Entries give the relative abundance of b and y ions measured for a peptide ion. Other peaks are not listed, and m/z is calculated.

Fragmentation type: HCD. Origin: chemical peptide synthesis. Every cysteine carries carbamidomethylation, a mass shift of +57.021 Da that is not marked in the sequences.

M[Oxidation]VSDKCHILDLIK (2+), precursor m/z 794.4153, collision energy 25
147.11: 24 (y1+), 247.11: 16 (b2+), 260.20: 31 (y2+), 373.28: 36 (y3+), 449.17: 17 (b4+), 488.31: 25 (y4+)
494.22: 11 (b8++), 608.28: 70 (b10++), 664.82: 100 (b11++), 671.36: 45 (y11++), 714.48: 12 (y6+), 721.36: 94 (b12++)
851.53: 13 (y7+), 987.44: 11 (b8+), 1011.57: 38 (y8+), 1139.66: 15 (y9+), 1215.55: 39 (b10+), 1328.63: 23 (b11+)
1341.72: 14 (y11+)

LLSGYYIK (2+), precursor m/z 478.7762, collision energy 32
147.11: 10 (y1+), 227.18: 20 (b2+), 260.20: 20 (y2+), 314.21: 1 (b3+), 423.26: 13 (y3+), 586.32: 6 (y4+)
643.34: 8 (y5+), 697.36: 1 (b6+), 730.38: 100 (y6+), 843.46: 27 (y7+)

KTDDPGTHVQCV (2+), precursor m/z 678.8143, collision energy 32
118.09: 2 (y1+), 230.15: 8 (b2+), 278.12: 65 (y2+), 345.18: 14 (b3+), 406.18: 19 (y3+), 426.70: 30 (b8++)
460.20: 100 (b4+), 476.23: 16 (b9++), 505.24: 5 (y4+), 540.26: 44 (b10++), 614.28: 4 (b6+), 620.27: 29 (b11++)
642.30: 18 (y5+), 715.33: 10 (b7+), 743.35: 5 (y6+), 800.37: 4 (y7+), 852.38: 26 (b8+), 897.42: 92 (y8+)
951.45: 38 (b9+), 1012.45: 8 (y9+), 1079.51: 19 (b10+), 1127.48: 9 (y10+), 1228.53: 10 (y11+)

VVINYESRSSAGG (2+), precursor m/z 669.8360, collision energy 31
133.06: 8 (y2+), 199.14: 100 (b2+), 204.10: 8 (y3+), 312.23: 14 (b3+), 426.27: 11 (b4+), 457.20: 5 (y9++)
481.26: 3 (b8++), 514.23: 3 (y10++), 524.77: 2 (b9++), 534.26: 5 (y6+), 570.77: 8 (y11++), 589.33: 3 (b5+)
621.30: 31 (y7+), 750.34: 47 (y8+), 913.40: 58 (y9+), 961.51: 4 (b8+), 1027.44: 92 (y10+), 1135.57: 6 (b10+)
1140.53: 73 (y11+), 1239.60: 8 (y12+)

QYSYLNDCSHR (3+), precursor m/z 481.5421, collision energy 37
156.59: 5 (y2++), 175.12: 58 (y1+), 200.11: 4 (y3++), 280.12: 11 (y4++), 292.13: 5 (b2+), 312.18: 24 (y2+)
337.64: 9 (y5++), 379.16: 2 (b3+), 394.66: 17 (y6++), 399.21: 59 (y3+), 451.20: 16 (y7++), 532.73: 4 (y8++)
559.24: 76 (y4+), 674.27: 61 (y5+), 788.31: 100 (y6+), 884.38: 11 (b7+), 901.39: 40 (y7+), 1064.46: 5 (y8+)

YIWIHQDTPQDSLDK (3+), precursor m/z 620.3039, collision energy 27
147.11: 3 (y1+), 262.14: 3 (y2+), 277.15: 16 (b2+), 401.70: 16 (y7++), 452.22: 2 (y8++), 462.26: 4 (y4+)
463.23: 2 (b3+), 577.28: 4 (y5+), 642.30: 40 (y11++), 698.84: 11 (y12++), 699.33: 8 (b11++), 705.34: 2 (y6+)
791.88: 100 (y13++), 802.39: 24 (y7+), 848.42: 12 (y14++), 903.44: 6 (y8+), 956.46: 3 (b7+), 1018.47: 5 (y9+)
1057.51: 4 (b8+), 1146.53: 7 (y10+), 1283.59: 3 (y11+)

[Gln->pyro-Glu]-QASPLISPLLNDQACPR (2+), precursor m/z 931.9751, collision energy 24
175.12: 1 (y1+), 272.17: 18 (y2+), 367.16: 16 (b4+), 432.20: 9 (y3+), 480.25: 76 (b5+), 503.24: 2 (y4+)
592.30: 11 (y10++), 593.33: 40 (b6+), 631.30: 5 (y5+), 635.81: 14 (y11++), 680.36: 21 (b7+), 692.36: 2 (y12++)
746.33: 4 (y6+), 797.42: 21 (y14++), 840.94: 4 (y15++), 860.37: 13 (y7+), 890.50: 2 (b9+), 973.45: 8 (y8+)
1086.54: 2 (y9+), 1183.59: 68 (y10+), 1270.62: 100 (y11+), 1383.70: 13 (y12+), 1431.75: 2 (b14+)

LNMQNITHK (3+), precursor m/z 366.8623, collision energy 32
147.11: 42 (y1+), 228.13: 77 (b2+), 284.17: 72 (y2+), 359.17: 20 (b3+), 385.22: 100 (y3+), 436.23: 10 (y7++)
487.23: 5 (b4+), 498.30: 31 (y4+), 601.28: 4 (b5+), 612.35: 55 (y5+), 740.40: 25 (y6+), 871.45: 4 (y7+)

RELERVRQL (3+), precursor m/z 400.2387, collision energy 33
132.10: 29 (y1+), 260.16: 4 (y2+), 286.15: 81 (b2+), 336.22: 36 (y5++), 342.69: 78 (b5++), 392.23: 36 (b6++)
399.24: 100 (b3+), 400.74: 80 (y6++), 416.26: 36 (y3+), 457.28: 48 (y7++), 470.28: 52 (b7++), 515.33: 54 (y4+)
521.80: 68 (y8++), 528.28: 64 (b4+), 783.45: 17 (b6+)

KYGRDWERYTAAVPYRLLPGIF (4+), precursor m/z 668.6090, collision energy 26
166.09: 54 (y1+), 279.17: 3 (y2+), 433.24: 5 (y4+), 532.94: 1 (b13+++), 538.32: 1 (y9++), 620.32: 1 (b5+)
709.37: 1 (b17+++), 747.06: 18 (b18+++), 749.37: 7 (b12++), 798.42: 78 (b20+++), 798.90: 5 (b13++), 836.12: 100 (b21+++)
848.44: 3 (y21+++), 1075.63: 1 (y9+)

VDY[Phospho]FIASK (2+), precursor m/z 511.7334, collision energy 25
147.11: 8 (y1+), 215.10: 23 (b2+), 234.14: 17 (y2+), 305.18: 30 (y3+), 418.27: 9 (y4+), 458.13: 14 (b3+)
462.20: 9 (y7++), 565.33: 12 (y5+), 605.20: 12 (b4+), 718.28: 5 (b5+), 789.32: 3 (b6+), 808.36: 50 (y6+)
923.39: 100 (y7+)

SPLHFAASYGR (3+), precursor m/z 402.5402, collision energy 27
175.12: 8 (y1+), 185.09: 8 (b2+), 198.11: 5 (y3++), 218.12: 2 (b4++), 232.14: 38 (y2+), 241.62: 10 (y4++)
277.14: 2 (y5++), 291.66: 8 (b5++), 298.18: 1 (b3+), 327.17: 11 (b6++), 362.69: 6 (b7++), 386.19: 1 (y7++)
395.20: 54 (y3+), 406.21: 1 (b8++), 435.24: 25 (b4+), 454.72: 44 (y8++), 482.24: 100 (y4+), 511.26: 18 (y9++)
516.25: 5 (b10++), 553.27: 84 (y5+), 559.79: 20 (y10++), 582.30: 12 (b5+), 624.31: 44 (y6+), 653.34: 15 (b6+)
724.38: 9 (b7+), 771.38: 50 (y7+), 811.41: 2 (b8+), 908.44: 6 (y8+)

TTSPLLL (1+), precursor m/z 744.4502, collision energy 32
245.19: 42 (y2+), 290.13: 7 (b3+), 358.27: 4 (y3+), 387.19: 22 (b4+), 455.32: 100 (y4+), 500.27: 32 (b5+)
542.35: 19 (y5+), 613.36: 18 (b6+)